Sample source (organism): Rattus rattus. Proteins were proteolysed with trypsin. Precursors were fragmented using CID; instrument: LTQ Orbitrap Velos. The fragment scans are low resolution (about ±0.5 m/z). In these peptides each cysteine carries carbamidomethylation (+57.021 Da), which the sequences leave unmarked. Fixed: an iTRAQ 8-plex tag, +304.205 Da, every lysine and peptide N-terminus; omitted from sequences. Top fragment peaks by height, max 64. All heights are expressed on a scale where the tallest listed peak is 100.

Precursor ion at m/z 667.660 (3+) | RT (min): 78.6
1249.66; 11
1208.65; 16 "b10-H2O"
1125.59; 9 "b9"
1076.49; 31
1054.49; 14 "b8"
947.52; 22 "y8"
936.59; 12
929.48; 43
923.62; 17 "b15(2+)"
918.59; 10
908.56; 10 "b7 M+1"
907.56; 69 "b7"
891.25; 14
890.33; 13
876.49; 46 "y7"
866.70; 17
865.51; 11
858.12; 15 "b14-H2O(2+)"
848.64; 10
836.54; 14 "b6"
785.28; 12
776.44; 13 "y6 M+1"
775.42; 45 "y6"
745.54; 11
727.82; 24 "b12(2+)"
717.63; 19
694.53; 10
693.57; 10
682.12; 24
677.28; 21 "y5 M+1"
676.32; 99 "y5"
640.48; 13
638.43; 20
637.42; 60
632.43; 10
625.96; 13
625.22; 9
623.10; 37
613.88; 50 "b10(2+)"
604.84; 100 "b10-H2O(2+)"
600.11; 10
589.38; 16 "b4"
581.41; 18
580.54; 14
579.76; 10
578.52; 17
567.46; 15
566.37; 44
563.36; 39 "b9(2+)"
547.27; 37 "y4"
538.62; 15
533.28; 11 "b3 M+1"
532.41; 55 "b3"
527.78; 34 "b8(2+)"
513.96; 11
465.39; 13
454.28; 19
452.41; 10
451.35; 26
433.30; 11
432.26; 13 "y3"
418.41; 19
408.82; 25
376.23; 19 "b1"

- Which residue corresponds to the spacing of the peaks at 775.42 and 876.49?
  The gap equals 101.07 and corresponds to threonine (T), which has a residue mass of 101.05.

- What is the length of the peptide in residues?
  The peptide has 16 residues.

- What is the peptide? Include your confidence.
  AGVGSCAFATVEDYLH
Estimated confidence: 99%
Next best: n/a